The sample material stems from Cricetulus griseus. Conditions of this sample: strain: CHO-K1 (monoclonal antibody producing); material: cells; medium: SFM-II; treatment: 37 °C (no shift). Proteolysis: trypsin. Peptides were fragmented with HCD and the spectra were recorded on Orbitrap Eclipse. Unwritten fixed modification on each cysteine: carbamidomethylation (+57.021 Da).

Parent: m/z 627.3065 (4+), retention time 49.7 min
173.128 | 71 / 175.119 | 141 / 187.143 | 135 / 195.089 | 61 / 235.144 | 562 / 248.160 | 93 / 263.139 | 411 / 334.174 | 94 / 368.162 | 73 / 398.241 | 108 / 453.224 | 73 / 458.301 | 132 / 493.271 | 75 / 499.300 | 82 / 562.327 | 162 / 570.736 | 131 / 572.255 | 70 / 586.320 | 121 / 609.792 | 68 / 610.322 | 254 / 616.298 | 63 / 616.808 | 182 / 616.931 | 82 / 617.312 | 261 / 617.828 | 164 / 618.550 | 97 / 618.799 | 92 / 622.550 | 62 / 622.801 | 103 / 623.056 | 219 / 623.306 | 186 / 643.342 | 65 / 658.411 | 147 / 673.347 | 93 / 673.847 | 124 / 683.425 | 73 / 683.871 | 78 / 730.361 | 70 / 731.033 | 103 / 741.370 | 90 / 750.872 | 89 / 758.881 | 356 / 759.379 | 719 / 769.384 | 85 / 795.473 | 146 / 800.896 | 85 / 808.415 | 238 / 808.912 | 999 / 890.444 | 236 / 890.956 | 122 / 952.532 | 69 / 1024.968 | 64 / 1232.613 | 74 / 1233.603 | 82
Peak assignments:
- y2, 248.16
- y7^2+, 398.24
- y4, 458.30
- y11^2+, 562.33
- b10^2+, 570.74
- b17^3+, 616.93
- parent-18^4+, 622.80
- parent-17^4+, 623.06
- parent-17^4+ 13C, 623.31
- y6, 658.41
- y13^2+, 683.87
- y20^3+, 731.03
- y14^2+, 741.37
- y7, 795.47
- b19^2+, 1024.97
Possible peptides:
1. SDLHKEEGEDDQAGSIHSLPLTK	0.90
Formula: C105H168N30O41; Theoretical neutral mass: 2505.1983 Da; Error: -0.6 ppm; Matched intensity: 21%; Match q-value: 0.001; Measured neutral mass: 2505.197 Da